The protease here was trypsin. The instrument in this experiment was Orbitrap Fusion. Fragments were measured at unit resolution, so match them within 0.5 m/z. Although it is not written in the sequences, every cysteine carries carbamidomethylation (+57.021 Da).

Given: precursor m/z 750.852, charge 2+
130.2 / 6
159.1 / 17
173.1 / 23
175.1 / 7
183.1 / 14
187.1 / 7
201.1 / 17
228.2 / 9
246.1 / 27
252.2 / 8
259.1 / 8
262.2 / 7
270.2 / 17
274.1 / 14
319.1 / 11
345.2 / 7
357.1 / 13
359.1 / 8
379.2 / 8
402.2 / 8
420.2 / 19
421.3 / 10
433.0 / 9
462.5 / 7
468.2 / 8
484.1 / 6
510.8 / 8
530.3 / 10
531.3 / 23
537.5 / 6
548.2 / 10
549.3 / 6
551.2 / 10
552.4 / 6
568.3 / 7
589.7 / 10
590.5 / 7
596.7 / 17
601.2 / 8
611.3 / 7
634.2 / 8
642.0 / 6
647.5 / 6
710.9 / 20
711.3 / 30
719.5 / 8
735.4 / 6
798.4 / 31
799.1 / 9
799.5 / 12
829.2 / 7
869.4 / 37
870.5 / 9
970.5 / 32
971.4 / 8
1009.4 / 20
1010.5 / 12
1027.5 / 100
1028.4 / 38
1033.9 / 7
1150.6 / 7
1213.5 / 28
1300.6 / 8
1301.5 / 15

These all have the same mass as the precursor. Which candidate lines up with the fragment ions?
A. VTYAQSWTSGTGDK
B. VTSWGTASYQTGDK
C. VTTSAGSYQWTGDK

It's B: VTSWGTASYQTGDK.

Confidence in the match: firm
Peak annotations:
159.1  imm W
173.1  a2
183.1  b2-H2O
201.1  b2
262.2  y2
270.2  b3-H2O
319.1  y3
402.2  y4-H2O
420.2  y4
530.3  y5-H2O
531.3  b5
548.2  y5
711.3  y6
798.4  y7
869.4  y8
870.5  y8+i
970.5  y9
971.4  y9+i
1009.4  y10-H2O
1010.5  y10-H2O+i
1027.5  y10
1028.4  y10+i
1213.5  y11
1300.6  y12